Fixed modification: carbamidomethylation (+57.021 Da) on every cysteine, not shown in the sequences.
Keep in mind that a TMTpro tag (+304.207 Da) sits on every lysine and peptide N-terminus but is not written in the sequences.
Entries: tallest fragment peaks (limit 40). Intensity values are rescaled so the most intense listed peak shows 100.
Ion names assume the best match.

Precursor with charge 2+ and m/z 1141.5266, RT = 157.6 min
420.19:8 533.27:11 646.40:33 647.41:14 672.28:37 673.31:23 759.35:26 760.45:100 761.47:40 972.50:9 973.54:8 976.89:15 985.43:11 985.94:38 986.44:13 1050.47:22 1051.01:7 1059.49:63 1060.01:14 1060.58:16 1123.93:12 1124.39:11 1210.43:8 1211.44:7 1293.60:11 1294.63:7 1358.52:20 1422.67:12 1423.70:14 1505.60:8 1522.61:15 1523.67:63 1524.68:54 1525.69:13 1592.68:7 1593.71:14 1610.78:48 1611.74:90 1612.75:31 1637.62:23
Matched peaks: 760.45 b4, 1059.49 b7, 1523.67 b11, 1524.68 b11 isotope, 1610.78 b12, 761.47 b4 isotope, 672.28 y5, 646.40 b3, 759.35 y6, 1522.61 y13, 647.41 b3 isotope, 1593.71 b12-NH3, 1422.67 b10, 1293.60 b9, 533.27 b2, 972.50 b6, 420.19 b1, 1294.63 b9 isotope, 1592.68 b12-H2O
Hits: {"DILNPDSSM(+15.99)ETSPDFFF": 0.99}
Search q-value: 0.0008
Organism: Homo sapiens
Order not fixed by the main ion series: P5-D6, S8-M9, P13-F17

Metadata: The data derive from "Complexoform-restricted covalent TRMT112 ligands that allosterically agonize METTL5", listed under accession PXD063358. The sample material stems from Homo sapiens. The sample: strain: Ramos; material: cells; extract: streptavidin enrichment of probe-labelled proteins (protein-directed ABPP); method: TMT multiplex, MS3, Orbitrap; multiplexed conditions: DMSO or competitors FWG-1A, FWG-1B, FWG-2A, FWG-2B (50 µM, 3 h) followed by alkyne probes FWG-3A, FWG-3B, FWG-4A, FWG-4B (10 µM, 1 h); fraction: 06. Enzyme: trypsin. How were the ions fragmented? By CID. The fragment scans are low resolution (about ±0.5 m/z).